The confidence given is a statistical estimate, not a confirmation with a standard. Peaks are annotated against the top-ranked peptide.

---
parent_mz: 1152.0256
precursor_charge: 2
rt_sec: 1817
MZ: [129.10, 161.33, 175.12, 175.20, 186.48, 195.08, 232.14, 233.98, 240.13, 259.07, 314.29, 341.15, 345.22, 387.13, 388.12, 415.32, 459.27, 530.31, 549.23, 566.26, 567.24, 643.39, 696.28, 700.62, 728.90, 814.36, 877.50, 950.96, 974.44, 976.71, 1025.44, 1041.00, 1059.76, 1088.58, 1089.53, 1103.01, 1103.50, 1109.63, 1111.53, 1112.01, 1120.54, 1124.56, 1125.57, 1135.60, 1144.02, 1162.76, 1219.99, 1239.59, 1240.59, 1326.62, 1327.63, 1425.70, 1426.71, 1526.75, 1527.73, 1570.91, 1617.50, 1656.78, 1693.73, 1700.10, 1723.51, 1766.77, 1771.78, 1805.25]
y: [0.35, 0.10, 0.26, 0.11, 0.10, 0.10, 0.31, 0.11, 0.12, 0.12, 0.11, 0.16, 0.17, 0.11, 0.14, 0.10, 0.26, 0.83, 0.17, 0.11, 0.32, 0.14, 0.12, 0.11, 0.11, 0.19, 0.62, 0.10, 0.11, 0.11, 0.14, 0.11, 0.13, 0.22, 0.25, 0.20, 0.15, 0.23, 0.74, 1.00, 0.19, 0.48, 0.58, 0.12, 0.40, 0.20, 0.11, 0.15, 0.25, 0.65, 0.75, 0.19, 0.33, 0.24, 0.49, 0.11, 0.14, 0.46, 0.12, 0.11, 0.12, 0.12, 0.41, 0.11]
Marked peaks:
mz,ion
175.12,y1
232.14,y2
345.22,y3
459.27,y4
530.31,y5
643.39,y6
877.50,y8
1124.56,y10
1239.59,y11
1326.62,y12
1425.70,y13
1526.75,y14
259.07,b2-NH3
341.15,b3-CH4SO
387.13,b3-H2O
388.12,b3-NH3
814.36,b7-CH4SO
1125.57,y10+i
1327.63,y12+i
1426.71,y13+i
Possible identities:
1. QM(+15.99)EKDETVSDC(+57.02)SPHIANIGR: 99%
Formula: C92H151N29O36S2; Monoisotopic mass: 2302.0318 Da; Precursor mass error: +2.1 ppm; Share of listed intensity explained: 42%; Source protein: F-actin-capping protein subunit beta (CAPZB, P47756); Position in protein: 196-215; Taxon: Homo sapiens; Neutral mass: 2302.037 Da; Order not fixed by the main ion series: Q1-E6, C11-S12, P13-H14

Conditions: Origin (species): Homo sapiens. Sample conditions: clinical group: histologically normal; time: fetal; material: ovary; extract: basic reversed-phase peptide fractionation; method: basic reversed-phase fractionation, LTQ Orbitrap Elite; fraction: 15. Proteins were digested with trypsin. Acquired with HCD fragmentation.